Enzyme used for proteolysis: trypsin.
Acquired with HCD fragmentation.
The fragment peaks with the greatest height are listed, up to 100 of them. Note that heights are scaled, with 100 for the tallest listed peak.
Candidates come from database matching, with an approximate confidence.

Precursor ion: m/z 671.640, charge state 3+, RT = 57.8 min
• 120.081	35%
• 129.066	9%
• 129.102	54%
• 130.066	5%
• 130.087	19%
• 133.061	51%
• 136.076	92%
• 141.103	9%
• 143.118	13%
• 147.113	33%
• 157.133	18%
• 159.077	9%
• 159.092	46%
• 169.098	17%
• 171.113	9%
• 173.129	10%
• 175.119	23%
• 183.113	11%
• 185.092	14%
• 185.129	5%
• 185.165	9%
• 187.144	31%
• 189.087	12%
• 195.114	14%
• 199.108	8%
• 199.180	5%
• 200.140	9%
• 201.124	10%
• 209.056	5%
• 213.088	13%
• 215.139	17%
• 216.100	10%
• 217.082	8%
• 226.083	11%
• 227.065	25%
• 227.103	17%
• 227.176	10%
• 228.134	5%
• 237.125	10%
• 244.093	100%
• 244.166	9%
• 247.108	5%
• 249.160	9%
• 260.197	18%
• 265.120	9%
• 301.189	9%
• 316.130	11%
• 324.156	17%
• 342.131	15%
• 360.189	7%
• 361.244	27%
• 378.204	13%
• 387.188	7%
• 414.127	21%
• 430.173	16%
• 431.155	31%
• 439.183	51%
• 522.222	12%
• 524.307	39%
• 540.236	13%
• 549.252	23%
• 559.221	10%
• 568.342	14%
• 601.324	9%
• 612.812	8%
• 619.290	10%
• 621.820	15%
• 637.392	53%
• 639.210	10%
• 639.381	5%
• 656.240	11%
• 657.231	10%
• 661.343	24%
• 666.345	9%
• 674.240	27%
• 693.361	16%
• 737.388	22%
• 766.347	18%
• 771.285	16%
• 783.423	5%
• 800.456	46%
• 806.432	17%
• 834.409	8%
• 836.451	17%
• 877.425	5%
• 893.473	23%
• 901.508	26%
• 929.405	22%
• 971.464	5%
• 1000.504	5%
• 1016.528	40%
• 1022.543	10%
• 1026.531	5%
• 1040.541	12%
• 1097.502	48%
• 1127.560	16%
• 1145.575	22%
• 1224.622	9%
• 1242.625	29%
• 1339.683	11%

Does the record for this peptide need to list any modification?
No, nothing to report.

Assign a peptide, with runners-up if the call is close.
DQWEDPPEDTYLYTLK (prob. 0.99)

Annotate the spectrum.
129.102: y1-H2O | 130.087: y1-NH3 | 136.076: Imm-Y | 147.113: y1 | 159.092: Imm-W | 185.092: int(DP-CO) | 187.144: int(TL-CO) | 189.087: int(DT-CO) | 195.114: int(PP) | 199.108: int(PE-CO) | 213.088: int(DP) | 215.139: int(TL) | 216.100: a2 | 217.082: int(DT) | 226.083: b2-H2O | 227.065: b2-NH3 | 227.103: int(PE) | 237.125: int(TY-CO) | 244.093: b2 | 247.108: int(TY-H2O) | 260.197: y2 | 265.120: int(TY) | 316.130: int(WE) | 324.156: int(PPE) | 342.131: int(EDP) | 360.189: int(TYL-H2O) | 361.244: y3 | 378.204: int(TYL) | 430.173: b3 | 431.155: int(WED) | 439.183: int(EDPP) | 524.307: y4 | 559.221: b4 | 612.812: y10-H2O 2+ | 621.820: y10 2+ | 637.392: y5 | 656.240: b5-H2O | 661.343: y11-H2O 2+ | 674.240: b5 | 771.285: b6 | 783.423: y6-NH3 | 800.456: y6 | 901.508: y7 | 1016.528: y8 | 1127.560: y9-H2O | 1145.575: y9 | 1224.622: y10-H2O | 1242.625: y10 | 1339.683: y11